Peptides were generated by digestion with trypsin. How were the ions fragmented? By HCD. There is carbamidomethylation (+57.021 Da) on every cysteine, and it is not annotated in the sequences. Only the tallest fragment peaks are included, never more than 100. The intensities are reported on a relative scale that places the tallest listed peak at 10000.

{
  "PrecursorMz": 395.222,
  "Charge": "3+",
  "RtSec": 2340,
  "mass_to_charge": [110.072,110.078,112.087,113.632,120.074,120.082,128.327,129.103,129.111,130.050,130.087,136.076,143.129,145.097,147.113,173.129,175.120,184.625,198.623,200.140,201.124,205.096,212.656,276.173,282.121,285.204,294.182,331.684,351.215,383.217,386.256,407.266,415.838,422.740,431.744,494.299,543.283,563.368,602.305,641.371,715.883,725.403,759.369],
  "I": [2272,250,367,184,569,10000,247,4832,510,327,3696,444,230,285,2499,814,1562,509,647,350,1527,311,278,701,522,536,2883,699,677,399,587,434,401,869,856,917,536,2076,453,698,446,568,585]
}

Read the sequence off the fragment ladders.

The precursor m/z of 395.222 at charge 3+ translates to a neutral mass of 1182.644 Da.

y series, C-terminal residue first, counted from water plus a proton (19.018):
y1 147.113: +128.095 = K
y2 294.182: +147.069 = F
y3 407.266: +113.084 = L/I
y4 494.299: +87.033 = S
y5 641.371: +147.072 = F
Delta mass, final y ion to intact peptide (MH+): 542.28 = a gap, left open

Starting from a proton (1.007), the b series reads from the N-terminus:
b2 285.204: +284.197 = a gap that fits K + R (order open)
b4 543.283: +258.079 = a gap consistent with E + E

Result: [gap 284.197][gap 258.079]FSLFK, incomplete where a mass is shown. Any L could be I.

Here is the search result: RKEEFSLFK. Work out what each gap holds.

284.197: RK, 284.196 by calculation
258.079: EE, 258.085 by calculation
The peptide's calculated mass is 1182.640 Da.

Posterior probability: 0.95
Interpreted peaks: y1 at 147.113; y2 at 294.182; y3 at 407.266; y4 at 494.299; y5 at 641.371; b2 at 285.204; b4 at 543.283; y1-H2O at 129.103; y1-NH3 at 130.087; y2-H2O at 276.173; b3-H2O++ at 198.623; a1 at 129.111; a3 at 386.256; int SL-CO at 173.129; int SL at 201.124; Imm-R-NH3 at 112.087; Imm-F at 120.082